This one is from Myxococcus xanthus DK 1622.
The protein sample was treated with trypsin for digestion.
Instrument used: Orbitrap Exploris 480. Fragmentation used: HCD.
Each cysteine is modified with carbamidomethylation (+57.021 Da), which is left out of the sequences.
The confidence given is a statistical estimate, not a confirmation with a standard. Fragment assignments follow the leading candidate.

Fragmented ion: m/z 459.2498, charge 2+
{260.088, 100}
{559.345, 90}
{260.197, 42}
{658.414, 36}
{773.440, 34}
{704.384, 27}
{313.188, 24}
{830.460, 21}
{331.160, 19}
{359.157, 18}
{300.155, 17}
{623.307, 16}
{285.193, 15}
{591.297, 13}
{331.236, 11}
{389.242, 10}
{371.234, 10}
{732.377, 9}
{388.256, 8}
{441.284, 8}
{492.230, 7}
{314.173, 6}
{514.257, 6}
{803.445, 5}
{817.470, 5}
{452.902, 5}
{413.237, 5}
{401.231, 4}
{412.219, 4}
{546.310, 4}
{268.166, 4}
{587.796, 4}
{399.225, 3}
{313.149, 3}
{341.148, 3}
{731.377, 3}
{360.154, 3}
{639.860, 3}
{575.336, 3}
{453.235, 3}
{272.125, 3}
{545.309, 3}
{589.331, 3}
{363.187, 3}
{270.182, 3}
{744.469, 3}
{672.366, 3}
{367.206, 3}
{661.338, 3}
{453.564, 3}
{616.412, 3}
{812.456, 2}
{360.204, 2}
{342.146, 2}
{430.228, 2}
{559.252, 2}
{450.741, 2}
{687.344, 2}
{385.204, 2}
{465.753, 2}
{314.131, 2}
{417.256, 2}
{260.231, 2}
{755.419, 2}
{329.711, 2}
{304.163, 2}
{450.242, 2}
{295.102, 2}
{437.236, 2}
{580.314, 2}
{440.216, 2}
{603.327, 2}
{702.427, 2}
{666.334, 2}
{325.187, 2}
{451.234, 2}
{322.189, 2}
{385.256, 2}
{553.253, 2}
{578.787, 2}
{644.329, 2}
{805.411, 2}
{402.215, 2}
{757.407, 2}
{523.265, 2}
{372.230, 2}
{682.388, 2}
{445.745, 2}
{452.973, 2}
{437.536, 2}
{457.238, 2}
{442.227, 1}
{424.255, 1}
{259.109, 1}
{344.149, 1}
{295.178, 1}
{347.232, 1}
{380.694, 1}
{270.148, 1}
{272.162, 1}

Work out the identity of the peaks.
  260.197 y2
  389.242 y3
  559.345 y5
  658.414 y6
  329.711 y6++
  773.440 y7
  830.460 y8
  260.088 b3
  359.157 b4
  812.456 y8-H2O
  341.148 b4-H2O
  440.216 b5-H2O
  331.160 a4
  450.242 parent-H2O++
  450.741 parent-NH3++
  270.182 VVA internal
  272.125 GDV internal
  300.155 VAE internal
  314.173 DVV internal
  399.225 VVAE internal
  413.237 VAEL internal

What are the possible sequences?
SGDVVAELK
Conf.: 99%

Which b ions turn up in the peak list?
b3 and b4.